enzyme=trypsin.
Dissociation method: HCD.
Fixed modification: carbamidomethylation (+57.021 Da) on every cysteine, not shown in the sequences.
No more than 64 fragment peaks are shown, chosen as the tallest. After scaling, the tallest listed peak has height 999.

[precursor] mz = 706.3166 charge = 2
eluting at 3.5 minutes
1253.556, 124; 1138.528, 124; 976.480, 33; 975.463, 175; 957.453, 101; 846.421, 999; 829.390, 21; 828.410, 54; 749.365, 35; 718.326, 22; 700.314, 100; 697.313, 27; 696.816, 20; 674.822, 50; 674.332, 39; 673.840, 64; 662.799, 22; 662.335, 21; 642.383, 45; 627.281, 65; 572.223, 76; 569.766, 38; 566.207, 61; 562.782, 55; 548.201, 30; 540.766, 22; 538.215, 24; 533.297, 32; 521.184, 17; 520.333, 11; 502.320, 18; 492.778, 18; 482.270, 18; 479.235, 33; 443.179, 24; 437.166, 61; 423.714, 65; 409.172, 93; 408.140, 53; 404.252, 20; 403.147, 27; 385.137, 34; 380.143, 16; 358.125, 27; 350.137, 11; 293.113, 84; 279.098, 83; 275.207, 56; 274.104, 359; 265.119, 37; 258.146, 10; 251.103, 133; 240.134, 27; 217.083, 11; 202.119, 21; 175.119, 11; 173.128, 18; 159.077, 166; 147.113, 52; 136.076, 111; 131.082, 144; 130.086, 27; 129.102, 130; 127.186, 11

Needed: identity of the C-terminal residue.
Lysine, K.

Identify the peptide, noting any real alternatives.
{"SADYEPSEEEKK": "99%"}

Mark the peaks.
y1 +K 147.113; y2 +K 275.207; y3 +E 404.252; y4 +E 533.297; y5 +E 662.335; y6 +S 749.365; y7 +P 846.421; y7(2+) 423.714; y8 +E 975.463; y9 +Y 1138.528; y9(2+) 569.766; y10 +D 1253.556; y10(2+) 627.281; y11(2+) +A 662.799; b2 +SA 159.077; b3 +D 274.104; b4 +Y 437.166; b5 +E 566.207; y1-18 129.102; y1-17 130.086; y7-18 828.410; y7-17 829.390; y8-18 957.453; y8-18(2+) 479.235; b5-18 548.201; a2 131.082; a4 409.172; a5 538.215; precursor-18(2+) 697.313; internal SE 217.083; internal EK-18 240.134; internal DY-28 251.103; internal EK 258.146; internal YE-28 265.119; internal DY 279.098; internal YE 293.113; internal ADY 350.137; internal DYE 408.140; internal EPSE 443.179; internal PSEEE 572.223; internal PSEEEK 700.314; Y immonium 136.076

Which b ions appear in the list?
b2, b3, b4 and b5.

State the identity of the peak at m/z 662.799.
The identity of the m/z 662.799 peak is y11(2+): the last 11 residues (ADYEPSEEEKK), charge 2+.